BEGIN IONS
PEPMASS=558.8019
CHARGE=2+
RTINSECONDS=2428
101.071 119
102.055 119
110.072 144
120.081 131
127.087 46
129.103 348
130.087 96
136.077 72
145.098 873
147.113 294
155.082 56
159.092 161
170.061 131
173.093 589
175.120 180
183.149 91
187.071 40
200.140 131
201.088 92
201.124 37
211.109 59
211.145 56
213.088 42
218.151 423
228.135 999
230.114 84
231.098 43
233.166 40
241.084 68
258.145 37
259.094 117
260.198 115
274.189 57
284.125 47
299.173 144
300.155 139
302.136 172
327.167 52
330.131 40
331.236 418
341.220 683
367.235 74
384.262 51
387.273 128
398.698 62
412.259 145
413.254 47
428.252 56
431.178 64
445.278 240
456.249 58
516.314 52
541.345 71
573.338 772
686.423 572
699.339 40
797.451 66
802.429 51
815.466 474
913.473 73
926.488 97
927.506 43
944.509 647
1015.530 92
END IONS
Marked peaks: y1 +R 175.120 | y2 +V 274.189 | y3 +L 387.273 | y4 +E 516.314 | y5 +G 573.338 | y6 +L 686.423 | y7 +E 815.466 | y8 +E 944.509 | b2 +TA 173.093 | b3 +E 302.136 | b4 +E 431.178 | y7-H2O 797.451 | b2-H2O 155.082 | b3-H2O 284.125 | a2 145.098 | internal GE 187.071 | internal AE 201.088 | internal EE-CO 231.098 | internal EE-H2O 241.084 | internal EE 259.094 | internal ELG 300.155 | internal AEE 330.131 | imm(E) 102.055
Proposed peptides:
1) TAEELGELVR: confident
PTMs: none | Chemical formula: C47H81N13O18 | Theoretical neutral mass: 1115.5823 Da | Precursor error: +6.3 ppm | Precursor neutral mass: 1115.589 Da | Residues whose order the peaks leave open: T1-A2

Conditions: The sample comes from Saccharomyces cerevisiae. Experimental condition: material: mitochondria; genotype: fmp40 deletion; method: Orbitrap Exploris 480, DDA positive mode. The sample was digested using trypsin. Fragmentation type: HCD.